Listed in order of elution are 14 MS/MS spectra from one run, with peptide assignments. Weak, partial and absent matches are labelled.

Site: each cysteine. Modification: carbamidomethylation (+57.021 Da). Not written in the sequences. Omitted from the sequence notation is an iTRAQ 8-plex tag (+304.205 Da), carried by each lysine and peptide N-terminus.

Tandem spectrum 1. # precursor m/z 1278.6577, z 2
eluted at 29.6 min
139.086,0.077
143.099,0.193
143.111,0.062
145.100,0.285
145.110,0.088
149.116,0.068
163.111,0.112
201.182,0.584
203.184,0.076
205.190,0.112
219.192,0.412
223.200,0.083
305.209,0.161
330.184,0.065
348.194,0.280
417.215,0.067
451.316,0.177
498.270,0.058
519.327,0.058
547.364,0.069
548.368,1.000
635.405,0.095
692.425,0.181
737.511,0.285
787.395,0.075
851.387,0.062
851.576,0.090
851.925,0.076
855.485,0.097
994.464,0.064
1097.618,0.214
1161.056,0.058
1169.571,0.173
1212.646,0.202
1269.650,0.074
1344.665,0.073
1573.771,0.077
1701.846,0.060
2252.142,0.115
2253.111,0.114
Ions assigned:
305.21 whole tag
451.32 y1+
548.37 y2+
635.41 y3+
692.43 y4+
737.51 b1+
787.40 b8++
855.49 y5+
1097.62 b4+
1212.65 b5+
1269.65 prec-H2O++
1344.67 y9+
1573.77 b8+
1701.85 b9+
Putative peptide: KNMDDTMEQYGSPK (99%)

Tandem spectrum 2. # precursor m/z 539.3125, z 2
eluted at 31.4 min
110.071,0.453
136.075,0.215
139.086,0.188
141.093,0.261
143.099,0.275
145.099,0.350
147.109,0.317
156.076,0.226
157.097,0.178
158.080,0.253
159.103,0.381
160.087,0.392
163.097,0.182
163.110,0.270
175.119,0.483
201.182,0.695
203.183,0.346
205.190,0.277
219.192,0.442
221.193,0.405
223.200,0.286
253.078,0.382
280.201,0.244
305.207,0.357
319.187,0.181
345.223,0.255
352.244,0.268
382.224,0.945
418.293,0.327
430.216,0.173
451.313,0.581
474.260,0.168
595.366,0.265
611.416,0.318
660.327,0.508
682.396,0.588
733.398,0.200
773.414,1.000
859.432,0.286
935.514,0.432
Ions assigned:
175.12 y1+
345.22 y3+
418.29 b1+
474.26 y4+
660.33 y6+
733.40 b4+
Putative peptide: LGEELGR (90%)

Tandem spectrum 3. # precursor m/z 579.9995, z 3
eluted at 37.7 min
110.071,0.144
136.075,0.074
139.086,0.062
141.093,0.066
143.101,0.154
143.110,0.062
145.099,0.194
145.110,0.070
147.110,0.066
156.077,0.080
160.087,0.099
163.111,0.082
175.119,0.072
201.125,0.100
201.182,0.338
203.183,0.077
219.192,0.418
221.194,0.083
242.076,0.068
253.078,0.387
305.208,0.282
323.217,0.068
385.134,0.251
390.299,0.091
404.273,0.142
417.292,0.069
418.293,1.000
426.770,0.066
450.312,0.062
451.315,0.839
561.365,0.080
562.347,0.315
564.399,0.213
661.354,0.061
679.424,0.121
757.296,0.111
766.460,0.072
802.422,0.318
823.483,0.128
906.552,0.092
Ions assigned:
305.21 whole tag
385.13 PDGD internal
390.30 a1+
418.29 b1+
451.32 y1+
564.40 y2+
679.42 y3+
766.46 y4+
802.42 b5+
823.48 y5+
Putative peptide: LPDGDLGSDIK (99%)

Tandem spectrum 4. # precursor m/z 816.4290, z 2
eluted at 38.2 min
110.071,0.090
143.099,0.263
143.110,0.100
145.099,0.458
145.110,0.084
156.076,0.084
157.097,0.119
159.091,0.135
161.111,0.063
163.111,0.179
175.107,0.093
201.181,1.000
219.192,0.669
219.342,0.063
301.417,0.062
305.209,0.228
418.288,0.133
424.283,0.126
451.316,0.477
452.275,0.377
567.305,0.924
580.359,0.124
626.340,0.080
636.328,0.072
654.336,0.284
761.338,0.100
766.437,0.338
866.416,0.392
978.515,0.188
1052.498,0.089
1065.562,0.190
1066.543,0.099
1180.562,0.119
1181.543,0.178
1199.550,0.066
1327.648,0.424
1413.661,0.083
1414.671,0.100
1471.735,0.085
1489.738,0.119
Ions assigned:
159.09 imm W
305.21 whole tag
424.28 a1+
451.32 y1+
452.28 b1+
567.31 b2+
580.36 y2+
626.34 a3+
636.33 b3-H2O+
654.34 b3+
766.44 y3+
866.42 b5+
978.52 y5+
1052.50 b6+
1181.54 b7+
Putative peptide: FDSPDWEK (99%)

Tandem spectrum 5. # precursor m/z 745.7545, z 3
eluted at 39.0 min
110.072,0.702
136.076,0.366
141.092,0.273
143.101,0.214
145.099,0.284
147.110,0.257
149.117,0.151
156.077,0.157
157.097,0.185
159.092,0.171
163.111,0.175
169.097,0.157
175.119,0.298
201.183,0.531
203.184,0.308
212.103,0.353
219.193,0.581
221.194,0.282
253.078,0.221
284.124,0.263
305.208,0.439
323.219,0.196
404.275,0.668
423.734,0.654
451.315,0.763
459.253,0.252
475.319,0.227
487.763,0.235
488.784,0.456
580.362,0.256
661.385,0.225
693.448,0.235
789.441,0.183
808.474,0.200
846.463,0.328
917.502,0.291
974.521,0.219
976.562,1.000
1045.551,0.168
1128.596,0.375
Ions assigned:
284.12 PAD internal
451.32 y1+
475.32 b2+
488.78 y6++
580.36 y2+
661.39 b4+
693.45 y3+
789.44 b5+
808.47 y4+
846.46 b6+
917.50 b7+
974.52 b8+
976.56 y6+
1045.55 b9+
1128.60 b10-H2O+
Putative peptide: GLGEQGAGATLPADLEK (99%)

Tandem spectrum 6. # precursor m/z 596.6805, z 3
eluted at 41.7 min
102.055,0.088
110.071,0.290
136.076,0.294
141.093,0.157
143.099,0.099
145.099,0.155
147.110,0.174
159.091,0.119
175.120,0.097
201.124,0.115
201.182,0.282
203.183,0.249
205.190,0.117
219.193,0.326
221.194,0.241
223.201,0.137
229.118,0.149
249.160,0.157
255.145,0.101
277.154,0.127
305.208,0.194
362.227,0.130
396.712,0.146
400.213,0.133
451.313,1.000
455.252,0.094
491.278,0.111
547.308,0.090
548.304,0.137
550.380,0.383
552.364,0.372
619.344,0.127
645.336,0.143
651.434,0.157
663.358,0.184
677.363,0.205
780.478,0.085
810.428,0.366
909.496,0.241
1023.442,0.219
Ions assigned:
102.06 imm E
451.31 y1+
491.28 b2+
552.36 y2+
651.43 y3+
663.36 b4+
780.48 y4+
810.43 b5+
909.50 b6+
Putative peptide: ADATFVVEVTK (99%)

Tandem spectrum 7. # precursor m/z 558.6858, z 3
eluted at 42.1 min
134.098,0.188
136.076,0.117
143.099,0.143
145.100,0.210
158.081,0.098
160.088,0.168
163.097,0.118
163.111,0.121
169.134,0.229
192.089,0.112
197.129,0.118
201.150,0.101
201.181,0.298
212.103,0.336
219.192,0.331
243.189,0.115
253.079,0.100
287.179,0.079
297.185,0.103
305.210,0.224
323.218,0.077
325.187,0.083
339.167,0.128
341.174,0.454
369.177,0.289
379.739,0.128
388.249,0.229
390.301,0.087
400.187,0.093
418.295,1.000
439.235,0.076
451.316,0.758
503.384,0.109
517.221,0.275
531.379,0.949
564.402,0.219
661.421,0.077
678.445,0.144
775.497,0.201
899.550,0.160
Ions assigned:
169.13 PV-CO internal
197.13 PV internal
212.10 PN internal
305.21 whole tag
325.19 PNL internal
369.18 PVGD internal
379.74 y4-NH3++
388.25 y4++
390.30 a1+
418.30 b1+
451.32 y1+
503.38 a2+
531.38 b2+
564.40 y2+
661.42 y3-NH3+
678.45 y3+
775.50 y4+
899.55 b6+
Putative peptide: LIPVGDPNLK (99%)

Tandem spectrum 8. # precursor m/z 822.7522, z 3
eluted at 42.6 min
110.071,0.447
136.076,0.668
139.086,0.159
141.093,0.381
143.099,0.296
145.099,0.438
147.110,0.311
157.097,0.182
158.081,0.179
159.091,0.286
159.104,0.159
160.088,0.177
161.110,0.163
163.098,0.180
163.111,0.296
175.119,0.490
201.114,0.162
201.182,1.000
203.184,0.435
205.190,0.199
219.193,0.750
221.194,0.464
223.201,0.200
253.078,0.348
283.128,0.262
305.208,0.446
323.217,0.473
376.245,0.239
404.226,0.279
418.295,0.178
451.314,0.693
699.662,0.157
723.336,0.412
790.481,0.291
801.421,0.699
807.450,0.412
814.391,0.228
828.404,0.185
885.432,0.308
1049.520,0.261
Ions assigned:
175.12 y1+
376.25 b1+
801.42 prec-CH4SO+++
Putative peptide: AEQKLEEFDVEM(ox)SMR (45%); else AEQKLEEFDVEMSM(ox)R (15%)
The site of the modification is ambiguous.

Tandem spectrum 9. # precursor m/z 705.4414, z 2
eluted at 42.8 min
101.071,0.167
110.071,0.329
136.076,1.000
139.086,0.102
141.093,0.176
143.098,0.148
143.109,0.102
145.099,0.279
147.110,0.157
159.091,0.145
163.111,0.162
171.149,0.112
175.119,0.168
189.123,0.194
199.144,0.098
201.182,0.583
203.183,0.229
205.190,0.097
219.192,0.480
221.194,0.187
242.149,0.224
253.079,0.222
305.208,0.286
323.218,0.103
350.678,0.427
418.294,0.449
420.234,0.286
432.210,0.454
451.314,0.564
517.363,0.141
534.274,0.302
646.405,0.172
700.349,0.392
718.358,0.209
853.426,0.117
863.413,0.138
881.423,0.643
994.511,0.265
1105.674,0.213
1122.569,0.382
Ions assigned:
418.29 b1+
451.31 y1+
517.36 b2+
646.41 b3+
Putative peptide: LVELAEK (90%)

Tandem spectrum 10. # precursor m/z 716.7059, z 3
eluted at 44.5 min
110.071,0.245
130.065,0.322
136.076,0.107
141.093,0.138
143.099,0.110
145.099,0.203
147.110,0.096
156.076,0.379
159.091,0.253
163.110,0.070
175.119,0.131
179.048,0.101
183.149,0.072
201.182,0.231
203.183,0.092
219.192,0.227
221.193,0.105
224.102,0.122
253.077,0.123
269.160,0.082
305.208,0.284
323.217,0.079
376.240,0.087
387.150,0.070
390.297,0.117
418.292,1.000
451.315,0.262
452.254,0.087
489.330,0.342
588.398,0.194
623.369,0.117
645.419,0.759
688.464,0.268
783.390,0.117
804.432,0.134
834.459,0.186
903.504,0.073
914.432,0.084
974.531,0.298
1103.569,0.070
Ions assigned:
159.09 imm W
451.32 y1+
623.37 y3+
783.39 y4+
834.46 b6+
914.43 y5+
1103.57 b8-H2O+
Putative peptide: GASSINWTLMCGDK (90%)

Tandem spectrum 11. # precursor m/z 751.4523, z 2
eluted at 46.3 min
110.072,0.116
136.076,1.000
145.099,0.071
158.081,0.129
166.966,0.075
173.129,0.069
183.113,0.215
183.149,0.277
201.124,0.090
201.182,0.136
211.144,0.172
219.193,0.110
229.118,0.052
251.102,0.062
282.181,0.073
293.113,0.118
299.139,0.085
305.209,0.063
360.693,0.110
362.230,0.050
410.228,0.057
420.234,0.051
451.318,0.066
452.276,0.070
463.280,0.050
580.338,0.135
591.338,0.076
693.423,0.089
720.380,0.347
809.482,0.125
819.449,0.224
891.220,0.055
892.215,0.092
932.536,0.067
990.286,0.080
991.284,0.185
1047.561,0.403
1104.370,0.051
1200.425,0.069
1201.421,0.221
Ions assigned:
451.32 y1+
452.28 b1+
580.34 b2+
693.42 b3+
809.48 y4+
Putative peptide: FQIPNFK (85%)

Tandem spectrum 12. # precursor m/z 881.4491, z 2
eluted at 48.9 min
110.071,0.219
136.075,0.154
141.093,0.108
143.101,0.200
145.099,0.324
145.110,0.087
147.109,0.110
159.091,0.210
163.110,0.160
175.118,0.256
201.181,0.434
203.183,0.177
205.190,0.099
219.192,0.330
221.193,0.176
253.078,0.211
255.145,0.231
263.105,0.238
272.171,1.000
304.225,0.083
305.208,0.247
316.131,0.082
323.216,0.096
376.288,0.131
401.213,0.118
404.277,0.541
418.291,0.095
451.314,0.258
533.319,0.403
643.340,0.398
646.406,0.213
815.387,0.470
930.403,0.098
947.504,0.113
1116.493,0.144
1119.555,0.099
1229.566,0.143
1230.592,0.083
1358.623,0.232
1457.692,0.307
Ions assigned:
159.09 imm W
175.12 y1+
255.15 y2-NH3+
272.17 y2+
376.29 a1+
401.21 y3+
404.28 b1+
533.32 b2+
643.34 y5+
646.41 b3+
815.39 y7+
930.40 y8+
947.50 b5+
1116.49 y9+
1119.56 b7+
1229.57 y10+
1358.62 y11+
Putative peptide: VELWDGDLEEPR (99%)

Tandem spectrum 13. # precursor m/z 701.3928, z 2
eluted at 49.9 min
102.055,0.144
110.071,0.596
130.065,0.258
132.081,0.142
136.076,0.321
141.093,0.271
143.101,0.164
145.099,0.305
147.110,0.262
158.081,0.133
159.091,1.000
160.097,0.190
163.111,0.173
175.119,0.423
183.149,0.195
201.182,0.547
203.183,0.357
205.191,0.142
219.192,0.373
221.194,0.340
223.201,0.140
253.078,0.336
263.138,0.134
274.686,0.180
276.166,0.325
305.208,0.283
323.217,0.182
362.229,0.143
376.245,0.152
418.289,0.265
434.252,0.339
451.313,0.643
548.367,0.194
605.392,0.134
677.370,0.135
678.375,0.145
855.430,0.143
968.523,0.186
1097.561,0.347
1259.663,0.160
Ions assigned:
102.06 imm E
175.12 y1+
276.17 y2+
434.25 b1+
855.43 y7+
968.52 y8+
Putative peptide: ELGFVFETR (90%)

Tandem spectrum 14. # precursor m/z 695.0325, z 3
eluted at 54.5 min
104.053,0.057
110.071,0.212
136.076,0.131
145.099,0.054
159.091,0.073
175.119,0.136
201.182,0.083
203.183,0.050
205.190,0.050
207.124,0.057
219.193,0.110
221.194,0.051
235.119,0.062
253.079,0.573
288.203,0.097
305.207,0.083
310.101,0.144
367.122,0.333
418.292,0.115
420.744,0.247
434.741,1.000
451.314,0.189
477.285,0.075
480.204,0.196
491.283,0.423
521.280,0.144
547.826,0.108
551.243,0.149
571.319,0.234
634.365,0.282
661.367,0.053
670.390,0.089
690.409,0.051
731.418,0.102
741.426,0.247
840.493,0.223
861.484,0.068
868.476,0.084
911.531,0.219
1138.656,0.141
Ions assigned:
104.05 imm M
175.12 y1+
288.20 y2+
418.29 b1+
661.37 y5+
690.41 b4+
861.48 y7+
Putative peptide: LQGSMASNESLLEMLR (90%)

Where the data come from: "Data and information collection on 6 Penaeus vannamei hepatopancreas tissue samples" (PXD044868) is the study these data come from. The analysed material came from Penaeus vannamei. Recorded for this sample: material: hepatopancreas; treatment: white spot syndrome virus infection; time: 12 h post infection. Proteolysis was carried out with trypsin. Data were collected on Q Exactive HF.